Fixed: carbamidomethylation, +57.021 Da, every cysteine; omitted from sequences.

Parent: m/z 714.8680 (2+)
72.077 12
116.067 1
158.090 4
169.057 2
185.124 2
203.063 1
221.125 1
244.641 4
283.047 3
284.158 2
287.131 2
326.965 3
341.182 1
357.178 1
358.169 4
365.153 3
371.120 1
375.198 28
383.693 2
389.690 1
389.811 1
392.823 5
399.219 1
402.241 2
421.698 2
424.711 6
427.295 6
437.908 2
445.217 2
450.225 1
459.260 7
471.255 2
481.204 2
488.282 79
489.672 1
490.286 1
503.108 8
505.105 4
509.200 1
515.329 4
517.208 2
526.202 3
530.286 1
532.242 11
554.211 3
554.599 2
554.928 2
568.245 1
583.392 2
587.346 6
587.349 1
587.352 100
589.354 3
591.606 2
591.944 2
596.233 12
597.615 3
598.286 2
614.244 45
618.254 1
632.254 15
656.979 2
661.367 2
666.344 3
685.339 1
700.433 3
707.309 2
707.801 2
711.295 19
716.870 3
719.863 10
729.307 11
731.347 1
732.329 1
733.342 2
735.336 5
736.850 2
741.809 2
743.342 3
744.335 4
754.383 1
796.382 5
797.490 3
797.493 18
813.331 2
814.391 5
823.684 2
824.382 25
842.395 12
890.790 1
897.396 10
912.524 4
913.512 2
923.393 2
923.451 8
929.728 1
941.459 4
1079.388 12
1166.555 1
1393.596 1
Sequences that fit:
* EGSDKDPIVIAER (secure, 99%)
Elemental formula: C60H101N17O23; Monoisotopic mass: 1427.7256 Da; Precursor error: -2.9 ppm; Matched intensity: 61%; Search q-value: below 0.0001; Measured neutral mass: 1427.721 Da
Interpreted peaks: 158.090: y1-NH3 | 169.057: b2-H2O | 287.131: y2-NH3 | 341.182: KDP internal | 358.169: y3-NH3 | 365.153: b7++ | 371.120: b4-H2O | 375.198: y3 | 421.698: b8++ | 471.255: y4-NH3 | 488.282: y4 | 587.352: y5 | 614.244: b6-H2O | 632.254: b6 | 700.433: y6 | 711.295: b7-H2O | 729.307: b7 | 797.490: y7 | 814.391: a8 | 824.382: b8-H2O | 842.395: b8 | 912.524: y8 | 923.451: b9-H2O | 941.459: b9

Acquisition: The sample is from Cuniculiplasma divulgatum. The peptides result from digestion with trypsin.